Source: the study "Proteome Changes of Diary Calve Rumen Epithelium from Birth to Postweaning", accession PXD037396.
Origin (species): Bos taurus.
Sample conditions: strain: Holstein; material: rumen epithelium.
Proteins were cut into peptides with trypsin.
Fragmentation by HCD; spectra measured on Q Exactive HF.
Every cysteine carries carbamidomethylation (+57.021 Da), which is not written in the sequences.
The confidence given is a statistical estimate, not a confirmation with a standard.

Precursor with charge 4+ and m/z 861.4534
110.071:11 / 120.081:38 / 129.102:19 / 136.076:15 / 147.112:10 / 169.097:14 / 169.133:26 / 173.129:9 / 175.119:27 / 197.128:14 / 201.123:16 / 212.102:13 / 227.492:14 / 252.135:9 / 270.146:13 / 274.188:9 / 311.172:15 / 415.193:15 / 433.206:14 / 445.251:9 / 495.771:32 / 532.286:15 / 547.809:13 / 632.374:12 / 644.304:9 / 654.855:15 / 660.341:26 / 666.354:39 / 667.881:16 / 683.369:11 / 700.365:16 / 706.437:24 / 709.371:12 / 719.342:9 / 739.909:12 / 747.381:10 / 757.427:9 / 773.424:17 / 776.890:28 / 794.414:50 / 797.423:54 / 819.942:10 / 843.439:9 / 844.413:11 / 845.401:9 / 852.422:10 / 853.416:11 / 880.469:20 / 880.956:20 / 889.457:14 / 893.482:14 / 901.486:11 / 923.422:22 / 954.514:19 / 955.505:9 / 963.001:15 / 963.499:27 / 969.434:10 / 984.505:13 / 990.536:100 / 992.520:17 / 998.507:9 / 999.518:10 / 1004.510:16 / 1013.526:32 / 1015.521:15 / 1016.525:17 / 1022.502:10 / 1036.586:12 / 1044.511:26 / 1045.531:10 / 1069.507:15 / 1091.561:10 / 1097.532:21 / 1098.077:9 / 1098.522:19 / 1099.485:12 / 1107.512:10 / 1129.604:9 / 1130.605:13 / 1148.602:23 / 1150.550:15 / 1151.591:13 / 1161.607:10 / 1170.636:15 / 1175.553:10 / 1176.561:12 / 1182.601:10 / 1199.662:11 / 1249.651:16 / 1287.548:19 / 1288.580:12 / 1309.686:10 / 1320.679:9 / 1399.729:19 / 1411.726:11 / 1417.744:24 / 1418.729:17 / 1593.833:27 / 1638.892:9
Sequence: KRPIHLSFDVDGLDPSFTPATGTPVQGGLTYR 0.99
Modifications: none
Error: +4.8 ppm
Bond coverage: 16 of 31
Protein: Arginase-1 (ARG1, Q2KJ64)
Position in protein: 224-255
Taxon: Bos taurus
Residues the ladder does not order: K1-D9, V10-D11, P15-S16, G22-T23, G27-Y31
Matched peaks: immonium H (110.071); immonium F (120.081); immonium Y (136.076); int. PA (169.097); int. PV-28 (169.133); int. LS-28 (173.129); y1 (175.119); int. PV (197.128); int. LS (201.123); int. TPA-18 (252.135); int. TPA (270.146); int. PSFT (433.206); y9^2 (495.771); b9^2 (547.809); b11^2 (654.855); y6 (666.354); b12^2 (683.369); y14-18^2 (700.365); y14^2 (709.371); b13^2 (739.909); y7 (794.414); b14^2 (797.423); b16-18^2 (880.469); b16-17^2 (880.956); b16^2 (889.457); y8 (893.482); b17^2 (963.001); b17^2 13C (963.499); y9 (990.536); b18-18^2 (1004.510); b18^2 (1013.526); y11-18 (1130.605); y11 (1148.602); y12 (1249.651); y13 (1320.679); y14-18 (1399.729); y14 (1417.744); b14 (1593.833)